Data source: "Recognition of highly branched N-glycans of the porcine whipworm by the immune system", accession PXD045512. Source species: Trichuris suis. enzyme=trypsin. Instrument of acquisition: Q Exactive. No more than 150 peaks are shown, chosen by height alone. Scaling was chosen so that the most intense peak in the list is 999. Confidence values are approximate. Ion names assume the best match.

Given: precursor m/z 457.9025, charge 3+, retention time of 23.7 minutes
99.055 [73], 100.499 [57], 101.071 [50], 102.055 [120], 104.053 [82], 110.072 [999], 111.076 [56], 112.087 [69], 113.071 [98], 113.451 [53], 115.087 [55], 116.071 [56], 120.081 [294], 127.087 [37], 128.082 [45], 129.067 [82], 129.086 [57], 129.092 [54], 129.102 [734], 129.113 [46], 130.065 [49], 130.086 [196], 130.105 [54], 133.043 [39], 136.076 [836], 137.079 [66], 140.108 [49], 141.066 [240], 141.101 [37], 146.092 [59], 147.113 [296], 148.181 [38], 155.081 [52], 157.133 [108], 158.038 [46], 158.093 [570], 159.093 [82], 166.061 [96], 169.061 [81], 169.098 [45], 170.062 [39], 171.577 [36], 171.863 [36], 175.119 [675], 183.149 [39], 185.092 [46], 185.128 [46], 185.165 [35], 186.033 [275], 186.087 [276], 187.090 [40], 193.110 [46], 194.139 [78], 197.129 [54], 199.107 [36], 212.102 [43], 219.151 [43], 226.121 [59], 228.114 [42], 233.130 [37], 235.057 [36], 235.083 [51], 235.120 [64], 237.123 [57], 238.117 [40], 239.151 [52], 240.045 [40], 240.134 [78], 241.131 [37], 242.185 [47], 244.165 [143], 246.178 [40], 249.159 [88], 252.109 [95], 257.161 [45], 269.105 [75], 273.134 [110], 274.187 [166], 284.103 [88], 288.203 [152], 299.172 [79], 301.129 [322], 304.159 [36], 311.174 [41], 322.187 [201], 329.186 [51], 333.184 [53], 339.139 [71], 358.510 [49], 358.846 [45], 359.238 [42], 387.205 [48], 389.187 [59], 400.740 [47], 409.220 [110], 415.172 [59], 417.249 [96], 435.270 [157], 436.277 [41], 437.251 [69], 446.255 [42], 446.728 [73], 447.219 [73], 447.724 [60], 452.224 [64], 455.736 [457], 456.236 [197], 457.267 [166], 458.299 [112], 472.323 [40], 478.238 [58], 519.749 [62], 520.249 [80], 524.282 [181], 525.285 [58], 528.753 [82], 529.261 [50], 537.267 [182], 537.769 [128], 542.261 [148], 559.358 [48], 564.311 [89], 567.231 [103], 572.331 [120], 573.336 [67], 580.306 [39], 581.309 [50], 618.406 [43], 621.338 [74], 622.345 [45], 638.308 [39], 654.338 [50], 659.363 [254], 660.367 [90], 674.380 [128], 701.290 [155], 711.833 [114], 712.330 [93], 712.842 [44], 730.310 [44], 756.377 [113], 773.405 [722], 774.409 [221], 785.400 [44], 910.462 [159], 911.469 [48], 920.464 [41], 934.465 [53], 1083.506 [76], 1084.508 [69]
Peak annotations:
mz,ion
175.12,y1
322.19,y2
435.27,y3
572.33,y4
659.36,y5
773.41,y6
387.21,y6²⁺
910.46,y7
455.74,y7²⁺
537.27,y8²⁺
186.09,b2
299.17,b3
756.38,y6-NH3
446.73,y7-H2O²⁺
447.22,y7-NH3²⁺
528.75,y8-NH3²⁺
169.06,b2-NH3
158.09,a2
452.22,p-NH3³⁺
157.13,internal AI-CO
185.13,internal AI
252.11,internal HN
273.13,internal YH-CO
301.13,internal YH
339.14,internal HNS
415.17,internal YHN
110.07,imm(H)
112.09,imm(R-NH3)
120.08,imm(F)
129.11,imm(R)
136.08,imm(Y)
111.08,imm(H) isotope
137.08,imm(Y) isotope
187.09,b2 isotope
436.28,y3 isotope
447.72,y7-NH3²⁺ isotope
456.24,y7²⁺ isotope
537.77,y8²⁺ isotope
573.34,y4 isotope
660.37,y5 isotope
774.41,y6 isotope
911.47,y7 isotope
Sequence: NAIYHNSHLFR (99%)
Modified residues: none | Molecular formula: C62H90N20O16 | Precursor error: +0.9 ppm | Matched intensity: 50% | Backbone bonds with an ion: 9 of 10 | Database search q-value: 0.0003 | Observed mass: 1370.686 Da